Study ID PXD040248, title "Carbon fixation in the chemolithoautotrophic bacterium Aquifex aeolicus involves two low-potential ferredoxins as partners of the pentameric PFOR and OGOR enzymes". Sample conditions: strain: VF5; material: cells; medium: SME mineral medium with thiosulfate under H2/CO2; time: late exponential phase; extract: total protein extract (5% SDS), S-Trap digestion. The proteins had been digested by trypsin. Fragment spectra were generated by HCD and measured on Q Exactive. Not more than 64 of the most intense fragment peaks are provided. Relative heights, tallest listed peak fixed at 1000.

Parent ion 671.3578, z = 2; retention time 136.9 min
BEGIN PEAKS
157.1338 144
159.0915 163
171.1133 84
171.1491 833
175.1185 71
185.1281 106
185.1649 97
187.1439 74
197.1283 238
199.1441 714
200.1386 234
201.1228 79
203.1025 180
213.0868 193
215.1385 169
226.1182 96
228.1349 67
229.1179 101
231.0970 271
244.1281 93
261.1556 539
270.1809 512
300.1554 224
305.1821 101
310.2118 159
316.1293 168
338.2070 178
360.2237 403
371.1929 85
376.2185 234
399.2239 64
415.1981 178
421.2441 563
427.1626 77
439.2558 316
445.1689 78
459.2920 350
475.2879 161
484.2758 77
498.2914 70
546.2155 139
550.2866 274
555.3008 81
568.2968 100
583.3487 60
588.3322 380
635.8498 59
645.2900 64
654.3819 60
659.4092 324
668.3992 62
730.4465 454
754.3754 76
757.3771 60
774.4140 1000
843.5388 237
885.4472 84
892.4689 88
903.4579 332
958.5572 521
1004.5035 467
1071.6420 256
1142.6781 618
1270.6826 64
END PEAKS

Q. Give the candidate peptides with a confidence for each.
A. [-17.0265]-QLITEWEVVNK (0.99)

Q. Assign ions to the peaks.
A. 159.0915 [imm. W], 187.1439 [internal-IT-CO], 197.1283 [a2], 201.1228 [internal-EV-CO], 203.1025 [internal-TE-CO], 213.0868 [internal-TE-H2O], 215.1385 [internal-IT], 229.1179 [internal-EV], 231.0970 [internal-TE], 244.1281 [y2-NH3], 261.1556 [y2], 310.2118 [a3], 316.1293 [internal-EW], 338.2070 [b3], 360.2237 [y3], 415.1981 [internal-WEV], 421.2441 [b4-H2O], 427.1626 [internal-EWE-H2O], 439.2558 [b4], 445.1689 [internal-EWE], 459.2920 [y4], 546.2155 [internal-TEWE], 550.2866 [b5-H2O], 568.2968 [b5], 588.3322 [y5], 754.3754 [b6], 774.4140 [y6], 885.4472 [y7-H2O], 903.4579 [y7], 1004.5035 [y8]
Another precursor seems to contribute: VVALDLAALVAGTK/2 at m/z 670.91, with 199.1441 [b2], 270.1809 [b3], 305.1821 [y3], 376.2185 [y4], 475.2879 [y5], 498.2914 [b5], 659.4092 [y7], 730.4465 [y8], 958.5572 [y10], 1071.6420 [y11], 1142.6781 [y12]